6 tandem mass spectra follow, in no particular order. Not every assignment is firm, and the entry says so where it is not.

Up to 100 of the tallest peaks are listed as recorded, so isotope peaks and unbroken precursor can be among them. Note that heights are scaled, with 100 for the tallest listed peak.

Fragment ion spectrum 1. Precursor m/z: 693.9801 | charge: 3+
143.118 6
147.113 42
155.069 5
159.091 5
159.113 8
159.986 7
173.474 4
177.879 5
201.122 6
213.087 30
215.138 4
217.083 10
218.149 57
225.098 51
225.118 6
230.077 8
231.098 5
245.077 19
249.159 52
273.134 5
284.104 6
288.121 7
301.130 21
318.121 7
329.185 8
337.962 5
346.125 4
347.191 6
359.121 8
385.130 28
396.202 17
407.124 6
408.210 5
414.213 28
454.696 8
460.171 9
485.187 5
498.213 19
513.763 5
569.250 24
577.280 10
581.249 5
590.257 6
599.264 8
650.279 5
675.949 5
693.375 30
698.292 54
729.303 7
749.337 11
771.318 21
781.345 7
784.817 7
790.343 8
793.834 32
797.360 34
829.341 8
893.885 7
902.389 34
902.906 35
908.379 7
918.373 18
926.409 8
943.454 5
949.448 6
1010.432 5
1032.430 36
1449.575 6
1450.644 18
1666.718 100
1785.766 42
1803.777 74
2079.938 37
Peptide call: LYHSEAFTVNFGDTEEAK + a sodium ion in place of a proton (+21.982 Da) (site open)
Match confidence: 0.90
Runners-up: n/a
Neutral mass: 2078.918 Da
Peak labels: 147.113 y1 | 201.122 y2-NH3 | 217.083 SE internal | 218.149 y2 | 225.098 HS internal | 249.159 a2 | 273.134 YH-CO internal | 288.121 SEA internal | 301.130 YH internal | 329.185 y3-H2O | 347.191 y3 | 396.202 b3-H2O | 414.213 b3 | 498.213 y4 | 581.249 y5-H2O | 599.264 y5 | 771.318 y7 | 781.345 y14-H2O++ | 790.343 y14++ | 893.885 y16-NH3++ | 902.389 y16++ | 918.373 y8 | 949.448 b8 | 1032.430 y9 | 1450.644 y13 | 1666.718 y15 | 1785.766 y16-H2O | 1803.777 y16

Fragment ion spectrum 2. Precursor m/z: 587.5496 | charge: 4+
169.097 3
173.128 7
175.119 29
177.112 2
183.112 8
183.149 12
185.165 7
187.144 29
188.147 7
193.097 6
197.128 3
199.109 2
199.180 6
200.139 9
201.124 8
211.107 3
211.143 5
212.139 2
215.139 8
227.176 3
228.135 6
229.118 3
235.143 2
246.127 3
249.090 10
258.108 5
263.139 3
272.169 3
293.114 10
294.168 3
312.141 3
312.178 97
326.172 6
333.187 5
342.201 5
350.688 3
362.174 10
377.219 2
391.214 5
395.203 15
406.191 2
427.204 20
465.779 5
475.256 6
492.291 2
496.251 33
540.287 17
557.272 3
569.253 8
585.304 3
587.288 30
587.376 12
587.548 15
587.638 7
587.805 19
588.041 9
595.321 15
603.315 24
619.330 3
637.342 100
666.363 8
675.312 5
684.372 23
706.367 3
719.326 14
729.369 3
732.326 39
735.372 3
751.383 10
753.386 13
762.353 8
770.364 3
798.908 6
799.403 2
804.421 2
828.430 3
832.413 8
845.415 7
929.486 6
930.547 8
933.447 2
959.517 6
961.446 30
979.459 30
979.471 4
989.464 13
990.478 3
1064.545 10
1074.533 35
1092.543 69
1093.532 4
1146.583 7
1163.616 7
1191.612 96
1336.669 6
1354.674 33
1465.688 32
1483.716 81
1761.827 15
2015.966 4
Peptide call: EGAIH[+57.0215]REELVYELNPLDHR
Match confidence: 0.35
Runners-up: [+57.0215]-EGAIHREELVYELNPLDHR (confidence 0.30); EGAIHRE[+57.0215]ELVYELNPLDHR (confidence 0.10); other (confidence 0.25)
Same sequence; the site is what is uncertain.
Neutral mass: 2346.169 Da
Peak labels, taking the likeliest candidate: 175.119 y1 | 183.149 PL-CO internal | 200.139 LN-CO internal | 201.124 LD-CO internal | 211.143 PL internal | 228.135 LN internal | 229.118 LD internal | 235.143 VY-CO internal | 258.108 b3 | 263.139 VY internal | 293.114 YE internal | 294.168 y2-H2O | 312.178 y2 | 326.172 PLD internal | 342.201 ELV internal | 427.204 y3 | 540.287 y4 | 587.548 precursor++++ | 619.330 y5-H2O | 637.342 y5 | 751.383 y6 | 798.908 b13++ | 799.403 b13++ isotope | 832.413 b7-H2O | 961.446 b8-H2O | 979.459 b8 | 1064.545 a9 | 1074.533 b9-H2O | 1092.543 b9 | 1163.616 a10 | 1191.612 b10 | 1336.669 b11-H2O | 1354.674 b11 | 1483.716 b12

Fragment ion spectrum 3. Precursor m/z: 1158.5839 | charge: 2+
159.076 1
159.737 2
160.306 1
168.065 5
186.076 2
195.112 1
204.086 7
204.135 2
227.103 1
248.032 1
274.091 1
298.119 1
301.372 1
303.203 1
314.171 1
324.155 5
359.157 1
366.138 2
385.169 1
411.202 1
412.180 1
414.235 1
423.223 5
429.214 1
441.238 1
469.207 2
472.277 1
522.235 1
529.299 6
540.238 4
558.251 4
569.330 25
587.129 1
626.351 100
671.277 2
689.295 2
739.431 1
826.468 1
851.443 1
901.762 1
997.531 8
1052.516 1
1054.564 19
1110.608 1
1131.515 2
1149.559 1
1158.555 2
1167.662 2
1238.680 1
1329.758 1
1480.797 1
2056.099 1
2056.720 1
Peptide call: unknown
Neutral mass: 2315.153 Da

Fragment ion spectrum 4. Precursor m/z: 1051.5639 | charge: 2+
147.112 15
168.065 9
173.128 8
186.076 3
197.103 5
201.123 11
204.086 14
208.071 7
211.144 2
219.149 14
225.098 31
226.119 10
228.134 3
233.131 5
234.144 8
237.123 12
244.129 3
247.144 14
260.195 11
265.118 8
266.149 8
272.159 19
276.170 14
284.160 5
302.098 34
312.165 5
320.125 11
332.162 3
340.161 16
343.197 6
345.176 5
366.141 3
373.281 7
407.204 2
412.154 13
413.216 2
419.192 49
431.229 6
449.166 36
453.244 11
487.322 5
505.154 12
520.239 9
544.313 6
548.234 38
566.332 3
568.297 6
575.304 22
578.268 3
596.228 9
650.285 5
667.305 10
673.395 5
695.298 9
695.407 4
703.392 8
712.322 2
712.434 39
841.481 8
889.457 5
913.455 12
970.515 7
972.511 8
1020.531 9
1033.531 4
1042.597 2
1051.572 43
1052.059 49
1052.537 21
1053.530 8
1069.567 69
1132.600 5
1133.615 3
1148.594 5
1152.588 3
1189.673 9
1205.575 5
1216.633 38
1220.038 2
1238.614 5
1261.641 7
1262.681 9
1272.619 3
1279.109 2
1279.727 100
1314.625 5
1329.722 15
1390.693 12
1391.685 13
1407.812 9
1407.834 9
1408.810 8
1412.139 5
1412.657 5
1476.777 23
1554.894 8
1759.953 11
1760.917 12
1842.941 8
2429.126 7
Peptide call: VFD[+57.0215]EFKPLVEEPQNLIK
Match confidence: 0.45
Runners-up: [+57.0215]-VFDEFKPLVEEPQNLIK (confidence 0.40)
Same sequence; the site is what is uncertain.
Neutral mass: 2101.113 Da
Peak labels, taking the likeliest candidate: 147.112 y1 | 219.149 a2 | 247.144 b2 | 260.195 y2 | 340.161 PQN internal | 373.281 y3 | 419.192 b3 | 449.166 FD[+57.0215]E internal | 453.244 PQNL internal | 487.322 y4 | 520.239 a4 | 548.234 b4 | 566.332 PQNLI internal | 568.297 PLVEE internal | 667.305 a5 | 695.298 b5 | 695.407 y6-NH3 | 712.434 y6 | 841.481 y7 | 913.455 b15-NH3++ | 970.515 y8 | 1033.531 b8 | 1132.600 b9 | 1261.641 b10 | 1262.681 y11-NH3 | 1279.727 y11 | 1390.693 b11 | 1391.685 b11 isotope | 1407.812 y12 | 1408.810 y12 isotope | 1554.894 y13 | 1842.941 b15

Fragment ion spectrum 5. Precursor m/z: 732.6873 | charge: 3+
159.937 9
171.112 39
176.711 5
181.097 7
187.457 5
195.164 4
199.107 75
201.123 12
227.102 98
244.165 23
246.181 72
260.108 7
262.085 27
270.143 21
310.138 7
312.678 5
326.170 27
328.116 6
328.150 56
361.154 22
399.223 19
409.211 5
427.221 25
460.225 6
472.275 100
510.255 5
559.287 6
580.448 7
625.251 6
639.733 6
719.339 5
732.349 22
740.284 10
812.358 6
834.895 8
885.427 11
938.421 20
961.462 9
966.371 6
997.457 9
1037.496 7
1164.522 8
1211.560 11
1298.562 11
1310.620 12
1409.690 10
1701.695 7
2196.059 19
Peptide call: TPEVTC[+57.0215]VVVDVSH[+57.0215]EDPEVK
Match confidence: 0.50
Runners-up: TPEVTC[+57.0215]VVVDVSHE[+57.0215]DPEVK (confidence 0.15); TPEVTC[+57.0215]VVVDVSHED[+57.0215]PEVK (confidence 0.10); other (confidence 0.25)
Same sequence; the site is what is uncertain.
Neutral mass: 2195.040 Da
Peak labels, taking the likeliest candidate: 171.112 a2 | 181.097 b2-H2O | 199.107 b2 | 201.123 VT internal | 227.102 PE internal | 246.181 y2 | 260.108 C[+57.0215]V internal | 262.085 TC[+57.0215] internal | 310.138 b3-H2O | 326.170 PEV internal | 328.150 b3 | 361.154 VTC[+57.0215] internal | 399.223 a4 | 409.211 b4-H2O | 427.221 b4 | 460.225 VTC[+57.0215]V internal | 472.275 y4 | 510.255 b5-H2O | 834.895 y14++ | 885.427 y15++ | 997.457 y8 | 1211.560 y10 | 1310.620 y11 | 1409.690 y12 | 2196.059 precursor

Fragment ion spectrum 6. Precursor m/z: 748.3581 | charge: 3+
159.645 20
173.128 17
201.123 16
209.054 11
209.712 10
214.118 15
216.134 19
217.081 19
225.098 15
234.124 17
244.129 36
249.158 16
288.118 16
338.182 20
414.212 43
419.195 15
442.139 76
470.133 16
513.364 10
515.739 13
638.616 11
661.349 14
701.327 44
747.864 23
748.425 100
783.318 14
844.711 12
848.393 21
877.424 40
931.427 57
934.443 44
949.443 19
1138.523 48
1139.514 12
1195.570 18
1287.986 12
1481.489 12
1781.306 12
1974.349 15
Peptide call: LYHSEAFTVNFGDTEEAK[+57.0215]K
Match confidence: 0.20
Runners-up: LYHSEAFTVNFGDTE[+57.0215]EAKK (confidence 0.10); LYHSEAFTVNFGDTEE[+57.0215]AKK (confidence 0.10); other (confidence 0.60)
Same sequence; the site is what is uncertain.
Neutral mass: 2242.052 Da
Peak labels, taking the likeliest candidate: 249.158 a2 | 288.118 SEA internal | 414.212 b3 | 661.349 y5 | 701.327 b6 | 848.393 b7 | 877.424 y7 | 931.427 b8-H2O | 934.443 y8 | 949.443 b8 | 1195.570 y10

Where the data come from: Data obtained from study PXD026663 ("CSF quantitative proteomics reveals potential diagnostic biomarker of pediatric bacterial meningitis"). The sample analysed here came from Homo sapiens. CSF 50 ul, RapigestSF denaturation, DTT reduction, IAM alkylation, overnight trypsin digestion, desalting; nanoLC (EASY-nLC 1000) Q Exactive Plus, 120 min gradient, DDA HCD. The enzyme used for digestion was trypsin. Charge deconvolution was applied to those fragments whose charge was readable.